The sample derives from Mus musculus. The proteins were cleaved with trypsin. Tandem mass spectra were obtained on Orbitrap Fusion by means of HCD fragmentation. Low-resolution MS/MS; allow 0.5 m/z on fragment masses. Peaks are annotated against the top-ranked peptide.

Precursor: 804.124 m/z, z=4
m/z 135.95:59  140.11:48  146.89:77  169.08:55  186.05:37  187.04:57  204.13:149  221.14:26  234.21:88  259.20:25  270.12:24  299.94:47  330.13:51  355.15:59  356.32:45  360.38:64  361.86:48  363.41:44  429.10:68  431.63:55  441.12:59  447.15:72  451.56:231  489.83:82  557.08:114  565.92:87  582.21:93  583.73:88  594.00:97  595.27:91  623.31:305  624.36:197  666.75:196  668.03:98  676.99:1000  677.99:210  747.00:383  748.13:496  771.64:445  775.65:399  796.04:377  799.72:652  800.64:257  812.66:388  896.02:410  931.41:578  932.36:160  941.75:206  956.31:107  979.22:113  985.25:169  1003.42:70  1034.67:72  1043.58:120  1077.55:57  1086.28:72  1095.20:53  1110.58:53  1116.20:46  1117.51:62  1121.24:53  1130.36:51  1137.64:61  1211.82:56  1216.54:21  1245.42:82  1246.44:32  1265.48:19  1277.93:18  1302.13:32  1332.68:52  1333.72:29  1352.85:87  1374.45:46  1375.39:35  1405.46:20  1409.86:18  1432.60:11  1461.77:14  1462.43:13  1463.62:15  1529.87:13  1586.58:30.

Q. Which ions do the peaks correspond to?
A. 146.89 y1; 169.08 b2-17; 186.05 b2; 234.21 b5^2; 565.92 b12^2; 623.31 b13^2; 666.75 b14^2; 676.99 y14^2; 748.13 y16^2; 796.04 b16^2; 799.72 prec-18^4; 812.66 y17^2; 896.02 b18^2; 931.41 b19^2; 941.75 y19^2; 956.31 b10; 985.25 y20^2 or y30-18^3; 1043.58 b11; 1130.36 b12; 1245.42 b13; 1246.44 b13 iso1; 1302.13 y26^2; 1352.85 y14

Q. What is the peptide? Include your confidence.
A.
#1 GKGHSGSSEESSDSEEEAAPAASAAQAKPALEK - near certain

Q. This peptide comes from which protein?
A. Treacle protein (Tcof1, O08784), residues 525 to 557.

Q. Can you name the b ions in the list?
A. b2, b5, b10, b11, b12, b13, b14, b16, b18 and b19.

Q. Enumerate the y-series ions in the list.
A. y1, y14, y16, y17, y19 and y26.

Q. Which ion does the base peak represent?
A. The peak at m/z 676.99 comes from y14^2, that is, the last 14 residues (PAASAAQAKPALEK), charge 2+.